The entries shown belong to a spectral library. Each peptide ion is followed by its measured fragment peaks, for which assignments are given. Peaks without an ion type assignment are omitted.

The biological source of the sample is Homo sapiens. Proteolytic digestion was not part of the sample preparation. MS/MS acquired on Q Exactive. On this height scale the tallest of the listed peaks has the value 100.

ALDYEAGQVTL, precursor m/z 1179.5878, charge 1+
84.04: 17 (immonium E-H2O)
86.10: 49 (immonium L/I)
101.07: 38 (immonium Q)
136.08: 85 (immonium Y)
157.13: 21 (a2)
185.13: 32 (b2)
233.15: 13 (y2)
257.12: 87 (int. AGQ)
285.15: 18 (int. GQV)
300.15: 100 (b3)
356.19: 24 (int. AGQV)
364.15: 46 (int. YEA)
386.16: 16 (int. EAGQ)
408.14: 51 (int. DYE)
435.23: 25 (a4)
463.22: 18 (b4)
479.18: 60 (int. DYEA)
521.23: 15 (int. LDYE)
564.26: 14 (a5)
574.25: 15 (b5-H2O)
592.26: 47 (b5)
663.30: 24 (b6)
Est. probability: 0.99

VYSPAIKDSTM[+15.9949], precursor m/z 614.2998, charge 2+
86.10: 11 (immonium L/I)
136.08: 100 (immonium Y)
141.10: 10 (int. PA-CO)
157.10: 11 (int. SP-CO)
166.05: 20 (y1)
169.10: 13 (int. PA)
185.09: 10 (int. SP)
235.14: 68 (a2)
238.12: 9 (int. SPA-H2O)
251.10: 8 (int. YS)
256.13: 13 (int. SPA)
263.14: 33 (b2)
350.17: 7 (b3)
597.25: 13 (y5)
612.33: 6 (int. PAIKDS)
710.33: 15 (y6)
781.37: 11 (y7)
878.42: 39 (y8)
965.45: 8 (y9)
Est. probability: 0.99

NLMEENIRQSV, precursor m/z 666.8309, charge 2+
101.07: 13 (immonium Q)
102.05: 9 (immonium E)
200.14: 100 (a2)
228.13: 34 (b2)
359.17: 11 (b3)
489.28: 12 (y4)
602.36: 7 (y5)
716.40: 15 (y6)
845.45: 26 (y7)
956.48: 6 (y8-H2O)
974.49: 43 (y8)
1105.53: 58 (y9)
Est. probability: 0.99